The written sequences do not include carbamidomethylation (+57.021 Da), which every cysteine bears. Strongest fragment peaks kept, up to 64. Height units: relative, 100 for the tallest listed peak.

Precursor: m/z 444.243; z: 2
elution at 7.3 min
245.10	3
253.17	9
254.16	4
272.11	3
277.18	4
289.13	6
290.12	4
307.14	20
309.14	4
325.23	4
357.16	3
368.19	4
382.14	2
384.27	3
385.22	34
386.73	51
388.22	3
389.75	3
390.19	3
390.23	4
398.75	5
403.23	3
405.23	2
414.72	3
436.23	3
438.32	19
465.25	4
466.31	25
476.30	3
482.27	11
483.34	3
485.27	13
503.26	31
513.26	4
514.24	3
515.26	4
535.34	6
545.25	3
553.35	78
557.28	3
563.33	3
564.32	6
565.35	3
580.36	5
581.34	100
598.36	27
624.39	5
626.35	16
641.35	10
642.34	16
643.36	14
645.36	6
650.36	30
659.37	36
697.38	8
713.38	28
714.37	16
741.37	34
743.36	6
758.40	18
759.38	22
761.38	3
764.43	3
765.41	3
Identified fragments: 581.34 -> b5, 553.35 -> a5, 386.73 -> y6^2, 659.37 -> y5, 741.37 -> b6, 385.22 -> b3, 503.26 -> y4, 713.38 -> a6, 466.31 -> internal IRPV, 307.14 -> y2, 642.34 -> y5-17, 482.27 -> b4, 289.13 -> y2-18, 564.32 -> b5-17, 513.26 -> internal RPVC, 465.25 -> b4-17, 290.12 -> y2-17, 368.19 -> b3-17, 357.16 -> internal PVC, 563.33 -> b5-18
What it could be:
1. DIRPVCK (very strong, 99%)
Modifications: only the fixed ones
Bond coverage: 6 of 6
Neutral mass: 886.471 Da
Residues whose order the peaks leave open: none

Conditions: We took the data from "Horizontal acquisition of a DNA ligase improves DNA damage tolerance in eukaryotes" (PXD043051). Taxon: Adineta vaga. Conditions of this sample: material: whole animal soluble protein extract. Protein digestion was performed with trypsin. For these measurements the instrument was timsTOF Pro.